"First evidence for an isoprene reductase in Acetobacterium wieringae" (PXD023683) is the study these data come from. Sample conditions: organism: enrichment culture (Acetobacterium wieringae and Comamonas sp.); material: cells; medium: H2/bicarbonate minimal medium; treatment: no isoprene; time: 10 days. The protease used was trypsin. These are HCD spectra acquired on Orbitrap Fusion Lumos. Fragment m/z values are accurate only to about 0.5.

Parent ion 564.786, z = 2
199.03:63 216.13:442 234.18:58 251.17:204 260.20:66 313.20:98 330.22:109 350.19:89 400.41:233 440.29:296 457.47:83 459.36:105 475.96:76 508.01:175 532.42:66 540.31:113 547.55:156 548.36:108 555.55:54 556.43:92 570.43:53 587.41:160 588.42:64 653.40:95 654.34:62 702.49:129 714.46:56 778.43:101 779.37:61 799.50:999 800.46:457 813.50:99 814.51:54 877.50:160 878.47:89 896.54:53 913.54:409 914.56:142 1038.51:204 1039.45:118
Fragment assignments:
260.20  y2
459.36  y4
587.41  y5
702.49  y6
799.50  y7
400.41  y7^2
913.54  y8
457.47  y8^2
216.13  b2
330.22  b3
570.43  y5-NH3
896.54  y8-NH3
199.03  b2-NH3
313.20  b3-NH3
653.40  b6-NH3
588.42  y5+i
800.46  y7+i
914.56  y8+i
Peptide call: TNNPDQAQIK
Posterior probability: 99%
Next best: nothing close
Modifications: none | Formula: C46H77N15O18 | Observed mass: 1127.557 Da | Residues whose order the peaks leave open: T1-N2, A7-Q8, I9-K10